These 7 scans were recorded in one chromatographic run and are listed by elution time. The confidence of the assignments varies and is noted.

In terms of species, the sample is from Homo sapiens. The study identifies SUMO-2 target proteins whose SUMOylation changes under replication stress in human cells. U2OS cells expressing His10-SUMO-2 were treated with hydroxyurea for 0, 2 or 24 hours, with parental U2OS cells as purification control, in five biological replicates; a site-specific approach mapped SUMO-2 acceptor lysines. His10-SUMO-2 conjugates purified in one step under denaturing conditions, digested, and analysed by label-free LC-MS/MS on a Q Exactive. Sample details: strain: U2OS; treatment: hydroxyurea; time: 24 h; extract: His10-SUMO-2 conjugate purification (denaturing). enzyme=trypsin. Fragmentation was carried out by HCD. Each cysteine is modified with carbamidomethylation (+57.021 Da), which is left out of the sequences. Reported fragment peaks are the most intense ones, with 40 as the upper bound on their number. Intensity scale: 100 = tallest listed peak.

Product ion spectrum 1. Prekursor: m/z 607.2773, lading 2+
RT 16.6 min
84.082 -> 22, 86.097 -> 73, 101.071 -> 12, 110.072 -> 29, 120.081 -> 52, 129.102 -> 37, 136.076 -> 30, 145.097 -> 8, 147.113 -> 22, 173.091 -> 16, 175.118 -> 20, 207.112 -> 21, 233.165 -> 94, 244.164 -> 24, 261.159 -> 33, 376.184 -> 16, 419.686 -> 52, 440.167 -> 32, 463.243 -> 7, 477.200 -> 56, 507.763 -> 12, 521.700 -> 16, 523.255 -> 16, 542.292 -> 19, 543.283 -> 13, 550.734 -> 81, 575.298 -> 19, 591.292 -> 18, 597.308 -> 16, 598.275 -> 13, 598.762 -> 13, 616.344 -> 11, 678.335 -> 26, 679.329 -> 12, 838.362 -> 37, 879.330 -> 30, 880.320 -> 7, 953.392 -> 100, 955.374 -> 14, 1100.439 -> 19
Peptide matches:
- LFDCSQCRK (prob. 0.99)
Mods: only the fixed ones | Molecular formula: C49H80N16O16S2 | Neutral mass: 1212.540 Da | Order not shown by the fragments: S5-Q6, C7-R8
Peak annotations: 84.082 Imm-K-17, 86.097 Imm-L/I, 101.071 Imm-Q, 120.081 Imm-F, 129.102 y(1)-18, 147.113 y(1), 233.165 a(2), 261.159 b(2), 376.184 b(3), 419.686 y(6)^2, 463.243 y(3), 477.200 y(7)^2, 550.734 y(8)^2, 598.275 p-18^2, 598.762 p-17^2, 678.335 y(5), 838.362 y(6), 953.392 y(7)

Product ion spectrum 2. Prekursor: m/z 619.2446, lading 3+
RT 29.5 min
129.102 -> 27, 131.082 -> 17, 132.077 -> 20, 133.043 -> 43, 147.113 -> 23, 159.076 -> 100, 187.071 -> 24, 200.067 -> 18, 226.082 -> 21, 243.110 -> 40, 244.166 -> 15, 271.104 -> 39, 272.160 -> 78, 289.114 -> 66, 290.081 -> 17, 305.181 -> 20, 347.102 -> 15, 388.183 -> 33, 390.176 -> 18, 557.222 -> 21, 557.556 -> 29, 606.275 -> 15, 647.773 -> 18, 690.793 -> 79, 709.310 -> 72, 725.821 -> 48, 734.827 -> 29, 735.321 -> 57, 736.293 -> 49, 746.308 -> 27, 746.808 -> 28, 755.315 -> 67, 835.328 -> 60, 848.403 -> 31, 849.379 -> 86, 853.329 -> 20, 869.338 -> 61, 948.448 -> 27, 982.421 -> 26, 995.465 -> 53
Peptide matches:
- N[Deamidated]ACESSSHICPYCNR (prob. 0.90)
Mods: deamidation on N1 | Molecular formula: C72H110N24O28S3 | Neutral mass: 1854.712 Da | Order not shown by the fragments: N1-A2, S5-H8, P11-R15
Peak annotations: 133.043 Imm-C(cam), 159.076 a(2), 187.071 b(2), 347.102 b(3), 557.222 y(13)^3, 557.556 y(13)^3 13C, 690.793 y(11)^2, 709.310 y(5), 746.308 y(12)-18^2, 746.808 y(12)-18^2 13C, 755.315 y(12)^2, 835.328 y(13)^2, 869.338 y(6), 982.421 y(7)

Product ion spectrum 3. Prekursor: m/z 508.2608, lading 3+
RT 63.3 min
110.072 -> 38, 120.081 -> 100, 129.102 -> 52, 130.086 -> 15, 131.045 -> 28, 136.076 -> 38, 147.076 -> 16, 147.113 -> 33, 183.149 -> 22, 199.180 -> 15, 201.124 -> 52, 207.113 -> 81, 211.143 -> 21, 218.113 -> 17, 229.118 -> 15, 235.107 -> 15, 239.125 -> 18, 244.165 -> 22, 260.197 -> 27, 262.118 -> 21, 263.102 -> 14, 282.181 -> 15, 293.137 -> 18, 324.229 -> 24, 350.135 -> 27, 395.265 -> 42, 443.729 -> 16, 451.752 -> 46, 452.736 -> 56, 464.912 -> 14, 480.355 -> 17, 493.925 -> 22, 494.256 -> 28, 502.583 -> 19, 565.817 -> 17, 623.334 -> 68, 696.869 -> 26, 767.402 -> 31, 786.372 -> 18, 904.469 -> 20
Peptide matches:
- [Carbamyl]-SFDLIHSPHGELK (prob. 0.99)
Mods: carbamylation on the N-terminus | Molecular formula: C68H103N19O21 | Neutral mass: 1521.761 Da | Order not shown by the fragments: S7-E11
Peak annotations: 110.072 Imm-H, 120.081 Imm-F, 129.102 y(1)-18, 130.086 y(1)-17, 131.045 b(1), 147.113 y(1), 201.124 internal DL-28, 229.118 internal DL, 235.107 internal FD-28, 260.197 y(2), 263.102 internal FD, 443.729 y(8)-18^2, 452.736 y(8)^2, 464.912 y(12)^3, 502.583 p-17^3, 565.817 y(10)^2, 623.334 y(11)^2, 696.869 y(12)^2, 767.402 y(7), 904.469 y(8)

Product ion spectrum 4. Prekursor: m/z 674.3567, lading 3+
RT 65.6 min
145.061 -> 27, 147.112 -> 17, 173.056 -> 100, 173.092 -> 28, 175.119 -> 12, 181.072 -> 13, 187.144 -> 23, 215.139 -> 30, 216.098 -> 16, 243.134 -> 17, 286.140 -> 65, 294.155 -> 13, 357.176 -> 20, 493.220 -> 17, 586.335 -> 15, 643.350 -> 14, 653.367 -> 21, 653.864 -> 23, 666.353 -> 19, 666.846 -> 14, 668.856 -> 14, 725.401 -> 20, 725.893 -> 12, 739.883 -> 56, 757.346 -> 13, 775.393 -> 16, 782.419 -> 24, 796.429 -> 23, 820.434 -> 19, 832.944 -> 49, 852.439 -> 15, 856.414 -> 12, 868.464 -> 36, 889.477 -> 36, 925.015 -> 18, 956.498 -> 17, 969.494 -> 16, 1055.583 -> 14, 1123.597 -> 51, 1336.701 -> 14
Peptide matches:
- [Carbamyl]-ELATNLNVGTSSSAASSLKK (prob. 0.90)
Mods: carbamylation on the N-terminus | Molecular formula: C83H145N25O33 | Neutral mass: 2020.048 Da | Order not shown by the fragments: N7-V8, G9-K19
Peak annotations: 145.061 a(1), 147.112 y(1), 173.056 b(1), 173.092 internal AT, 216.098 internal TN, 286.140 b(2), 357.176 b(3), 668.856 y(14)^2, 725.401 y(15)^2, 782.419 y(16)^2, 832.944 y(17)^2, 868.464 y(18)^2, 925.015 y(19)^2, 1123.597 y(12), 1336.701 y(14)

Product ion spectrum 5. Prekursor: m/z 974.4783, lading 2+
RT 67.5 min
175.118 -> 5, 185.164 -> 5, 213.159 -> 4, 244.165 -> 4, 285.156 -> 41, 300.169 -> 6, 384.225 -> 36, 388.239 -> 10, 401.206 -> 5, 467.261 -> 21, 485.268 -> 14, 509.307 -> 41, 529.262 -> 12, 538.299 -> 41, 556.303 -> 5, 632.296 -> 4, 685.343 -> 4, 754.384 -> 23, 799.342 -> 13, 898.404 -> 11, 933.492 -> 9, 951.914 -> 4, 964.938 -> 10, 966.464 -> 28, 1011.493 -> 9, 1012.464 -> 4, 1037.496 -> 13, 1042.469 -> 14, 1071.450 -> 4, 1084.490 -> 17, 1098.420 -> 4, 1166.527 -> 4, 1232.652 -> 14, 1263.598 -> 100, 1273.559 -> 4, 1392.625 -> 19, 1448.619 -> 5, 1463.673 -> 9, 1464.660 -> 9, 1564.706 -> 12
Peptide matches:
- [Carbamyl]-IQVTAEPEAPDGPAGPEAR (prob. 0.99)
Mods: carbamylation on the N-terminus | Molecular formula: C82H130N24O31 | Neutral mass: 1946.942 Da | Order not shown by the fragments: I1-Q2, P10-D11, G12-A14, G15-A18
Peak annotations: 175.118 y(1), 285.156 b(2), 384.225 b(3), 467.261 b(4)-18, 485.268 b(4), 529.262 y(5), 538.299 b(5)-18, 556.303 b(5), 632.296 y(13)^2, 685.343 b(6), 754.384 y(8), 966.464 y(10), 1037.496 y(11), 1166.527 y(12), 1263.598 y(13), 1392.625 y(14), 1463.673 y(15), 1564.706 y(16)

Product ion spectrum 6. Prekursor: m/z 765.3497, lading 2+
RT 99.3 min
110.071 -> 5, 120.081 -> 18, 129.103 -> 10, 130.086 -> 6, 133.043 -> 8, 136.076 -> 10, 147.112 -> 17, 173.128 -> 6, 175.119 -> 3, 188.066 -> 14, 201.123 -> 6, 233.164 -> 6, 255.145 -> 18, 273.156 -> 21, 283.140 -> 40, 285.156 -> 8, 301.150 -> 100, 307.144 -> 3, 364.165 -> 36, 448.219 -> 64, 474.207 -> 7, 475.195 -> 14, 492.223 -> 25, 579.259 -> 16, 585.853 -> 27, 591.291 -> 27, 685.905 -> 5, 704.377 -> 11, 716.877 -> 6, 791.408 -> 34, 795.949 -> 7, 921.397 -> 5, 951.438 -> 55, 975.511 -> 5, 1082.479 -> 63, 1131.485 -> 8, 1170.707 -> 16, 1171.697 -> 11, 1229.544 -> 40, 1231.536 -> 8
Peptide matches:
- [Carbamyl]-GSLFMCSIVQGCK (prob. 0.99)
Mods: carbamylation on the N-terminus | Molecular formula: C63H104N18O20S3 | Neutral mass: 1528.685 Da | Order not shown by the fragments: G1-S2
Peak annotations: 120.081 Imm-F, 129.103 y(1)-18, 130.086 y(1)-17, 133.043 Imm-C(cam), 147.112 y(1), 173.128 internal SL-28, 188.066 b(2), 201.123 internal SL, 273.156 a(3), 283.140 b(3)-18, 285.156 internal VQG, 301.150 b(3), 307.144 y(2), 364.165 y(3), 448.219 b(4), 475.195 y(4)-17, 492.223 y(4), 579.259 b(5), 591.291 y(5), 704.377 y(6), 791.408 y(7), 921.397 b(8)-18, 951.438 y(8), 1082.479 y(9), 1229.544 y(10)

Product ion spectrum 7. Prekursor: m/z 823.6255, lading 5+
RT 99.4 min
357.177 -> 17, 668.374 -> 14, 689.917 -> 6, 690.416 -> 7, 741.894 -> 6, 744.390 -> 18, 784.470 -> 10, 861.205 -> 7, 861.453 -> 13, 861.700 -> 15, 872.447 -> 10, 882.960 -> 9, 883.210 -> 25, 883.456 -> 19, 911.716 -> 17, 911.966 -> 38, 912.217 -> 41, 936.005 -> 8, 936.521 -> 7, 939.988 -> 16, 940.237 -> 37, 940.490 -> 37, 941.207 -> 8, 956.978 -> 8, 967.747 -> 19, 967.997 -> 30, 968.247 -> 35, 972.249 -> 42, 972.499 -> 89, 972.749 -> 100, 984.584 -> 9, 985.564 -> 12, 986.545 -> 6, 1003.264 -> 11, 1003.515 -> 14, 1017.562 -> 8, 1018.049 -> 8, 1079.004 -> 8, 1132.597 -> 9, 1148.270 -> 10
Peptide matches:
- NIEIDSPYEISRAPDELHYTYLDTFGRPVIVAYKK isolated at M+1 (prob. 0.60)
Neutral mass: 4113.091 Da (M+1 peak)
Peak annotations: 357.177 b(3), 689.917 y(12)^2, 690.416 y(12)^2 13C, 1017.562 y(17)^2